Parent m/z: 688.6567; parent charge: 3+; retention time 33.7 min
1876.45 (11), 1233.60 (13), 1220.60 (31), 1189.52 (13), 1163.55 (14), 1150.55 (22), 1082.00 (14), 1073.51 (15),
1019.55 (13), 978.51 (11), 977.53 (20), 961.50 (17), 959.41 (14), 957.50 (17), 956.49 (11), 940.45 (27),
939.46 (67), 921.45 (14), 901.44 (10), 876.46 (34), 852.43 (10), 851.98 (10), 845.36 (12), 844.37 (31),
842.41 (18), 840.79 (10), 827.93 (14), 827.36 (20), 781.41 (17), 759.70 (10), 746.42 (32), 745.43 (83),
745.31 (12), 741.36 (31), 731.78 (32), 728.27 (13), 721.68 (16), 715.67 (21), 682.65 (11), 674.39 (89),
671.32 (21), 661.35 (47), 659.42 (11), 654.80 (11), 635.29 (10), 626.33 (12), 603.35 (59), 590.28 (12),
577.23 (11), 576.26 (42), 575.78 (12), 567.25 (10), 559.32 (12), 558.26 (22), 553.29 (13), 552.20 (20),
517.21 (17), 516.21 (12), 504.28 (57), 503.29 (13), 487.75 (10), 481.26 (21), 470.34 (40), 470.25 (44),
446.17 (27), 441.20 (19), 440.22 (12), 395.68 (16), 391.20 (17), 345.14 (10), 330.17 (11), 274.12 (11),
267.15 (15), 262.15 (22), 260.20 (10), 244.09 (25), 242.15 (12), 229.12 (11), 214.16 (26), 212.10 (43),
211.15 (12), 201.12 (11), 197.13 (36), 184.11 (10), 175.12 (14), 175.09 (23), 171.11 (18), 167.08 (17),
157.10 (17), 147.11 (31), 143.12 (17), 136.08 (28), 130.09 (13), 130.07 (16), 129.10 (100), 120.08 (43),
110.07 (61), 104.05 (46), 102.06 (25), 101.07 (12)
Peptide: NEW[Oxidation]ANNVGGETMAAVIESR
Assignment confidence: confident
Other contenders: none
Modified residues: oxidation on W3
Elemental formula: C85H134N26O32S
Monoisotopic mass: 2062.9378 Da
Precursor mass error: +5.1 ppm
Matched intensity: 30%
Cleavages seen: 15 of 18
From protein: Aldehyde ferredoxin oxidoreductase (C3Y92_00790, A0A4V0YQC8)
Location: 268-286
Neutral mass: 2062.948 Da
Residues whose order the peaks leave open: N1-E2, G9-E10
Annotation:
  175.12 y1 +R
  262.15 y2 +S
  391.20 y3 +E
  504.28 y4 +I
  603.35 y5 +V
  674.39 y6 +A
  745.43 y7 +A
  876.46 y8 +M
  977.53 y9 +T
  1163.55 y11 +GE
  1220.60 y12 +G
  244.09 b2 +NE
  446.17 b3 +W[Oxidation]
  517.21 b4 +A
  745.31 b6 +NN
  844.37 b7 +V
  728.27 b6-NH3
  682.65 precursor-H2O+++
  330.17 internal IES
  345.14 internal GGET
  102.06 imm E
  104.05 imm M
Looks chimeric with: QITDLLDAAGM[Oxidation]KYHVYDETIPNPTDENVHK (5+), giving y1 147.11, b2 242.15, y6 741.36, y7 842.41, y8 939.46, y10 1150.55

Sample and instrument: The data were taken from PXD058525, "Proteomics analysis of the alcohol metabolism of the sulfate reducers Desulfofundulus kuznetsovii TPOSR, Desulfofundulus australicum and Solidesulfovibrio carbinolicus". Conditions of this sample: material: cells; genotype: wild type; treatment: electron donor: methanol; dose: 20 mM; medium: sulfate basal medium with cobalt and vitamin B12; time: mid-exponential phase. Proteolysis: trypsin. Data were collected with HCD fragmentation on Orbitrap Exploris 480.